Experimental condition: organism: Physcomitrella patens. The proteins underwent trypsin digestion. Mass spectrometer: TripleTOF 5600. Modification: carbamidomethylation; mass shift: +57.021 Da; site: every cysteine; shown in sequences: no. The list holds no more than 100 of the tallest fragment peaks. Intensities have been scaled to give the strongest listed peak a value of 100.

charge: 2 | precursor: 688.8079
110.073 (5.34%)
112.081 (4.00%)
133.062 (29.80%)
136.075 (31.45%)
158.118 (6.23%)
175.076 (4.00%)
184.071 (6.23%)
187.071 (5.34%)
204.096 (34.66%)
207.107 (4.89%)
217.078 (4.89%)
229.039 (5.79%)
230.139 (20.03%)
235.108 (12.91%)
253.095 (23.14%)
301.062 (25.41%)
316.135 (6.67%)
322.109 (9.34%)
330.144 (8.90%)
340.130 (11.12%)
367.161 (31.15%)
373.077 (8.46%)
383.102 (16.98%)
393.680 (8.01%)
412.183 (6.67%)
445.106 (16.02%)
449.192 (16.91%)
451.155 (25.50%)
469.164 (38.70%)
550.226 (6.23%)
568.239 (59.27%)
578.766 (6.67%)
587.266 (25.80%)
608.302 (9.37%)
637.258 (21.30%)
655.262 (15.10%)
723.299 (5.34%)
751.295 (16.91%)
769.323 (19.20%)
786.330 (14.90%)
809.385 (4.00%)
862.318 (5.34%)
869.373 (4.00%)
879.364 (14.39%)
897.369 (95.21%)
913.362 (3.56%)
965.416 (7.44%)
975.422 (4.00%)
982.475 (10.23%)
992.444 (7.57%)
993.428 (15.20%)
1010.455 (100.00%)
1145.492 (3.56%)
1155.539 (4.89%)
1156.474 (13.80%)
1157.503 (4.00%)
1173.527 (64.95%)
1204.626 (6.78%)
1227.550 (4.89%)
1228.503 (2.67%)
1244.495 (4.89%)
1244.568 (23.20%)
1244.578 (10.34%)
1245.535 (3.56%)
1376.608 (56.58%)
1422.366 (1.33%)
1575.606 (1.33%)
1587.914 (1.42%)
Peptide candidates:
1. DHSEVSNQLYAN | 99%
Formula: C57H85N17O23; Theoretical neutral mass: 1375.6004 Da; Precursor mass error: +0.6 ppm; Matched intensity: 77%; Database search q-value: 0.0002; Neutral mass: 1375.601 Da; Cleavage: one end was not made by the enzyme; Order taken from the database: D1-H2
Explained peaks:
y1 133.062
y2 204.096
y3 367.161
y5 608.302
y7 809.385
b2 253.095
b3 340.130
b4 469.164
b5 568.239
b6 655.262
b7 769.323
b8 897.369
b8^2 449.192
b9 1010.455
b10 1173.527
b10^2 587.266
b11 1244.568
y2-17 187.071
b3-18 322.109
b4-18 451.155
b5-18 550.226
b6-18 637.258
b7-18 751.295
b8-18 879.364
b9-18 992.444
b9-17 993.428
b10-17 1156.474
b11-17 1227.550
precursor 1376.608
internal YA 235.108
internal SNQ 330.144
imm. H 110.073
imm. Y 136.075